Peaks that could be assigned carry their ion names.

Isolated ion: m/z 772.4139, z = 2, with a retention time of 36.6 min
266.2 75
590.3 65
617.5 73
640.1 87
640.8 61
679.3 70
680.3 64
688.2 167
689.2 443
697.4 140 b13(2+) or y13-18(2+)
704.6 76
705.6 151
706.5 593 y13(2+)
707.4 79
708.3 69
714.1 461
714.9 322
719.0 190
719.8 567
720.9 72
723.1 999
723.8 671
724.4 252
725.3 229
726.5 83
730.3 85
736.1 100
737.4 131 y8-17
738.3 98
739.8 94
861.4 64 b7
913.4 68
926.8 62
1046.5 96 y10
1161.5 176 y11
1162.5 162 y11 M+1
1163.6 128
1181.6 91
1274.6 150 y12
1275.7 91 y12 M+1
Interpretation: K[Label:2H(4)]HLDEYASIASSSK[Label:2H(4)]
Reliability: likely, 70%
Competing matches: anything else, long shot, 30%
Observed mass: 1542.813 Da

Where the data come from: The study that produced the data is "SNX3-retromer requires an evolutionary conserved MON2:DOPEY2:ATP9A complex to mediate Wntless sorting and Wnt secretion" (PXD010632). The origin of the sample is Homo sapiens. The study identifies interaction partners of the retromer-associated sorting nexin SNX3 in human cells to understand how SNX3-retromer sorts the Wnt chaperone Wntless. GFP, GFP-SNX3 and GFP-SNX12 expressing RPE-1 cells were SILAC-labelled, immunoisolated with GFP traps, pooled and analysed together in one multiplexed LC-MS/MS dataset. Sample conditions: strain: RPE-1; material: cell lysate; extract: GFP nanotrap immunoprecipitation; silac channels: GFP (light), GFP-SNX3 (medium), GFP-SNX12 (heavy). Proteins were subjected to digestion with trypsin. Instrument: LTQ Orbitrap Velos, CID. MS2 resolution: low (0.5 m/z tolerance).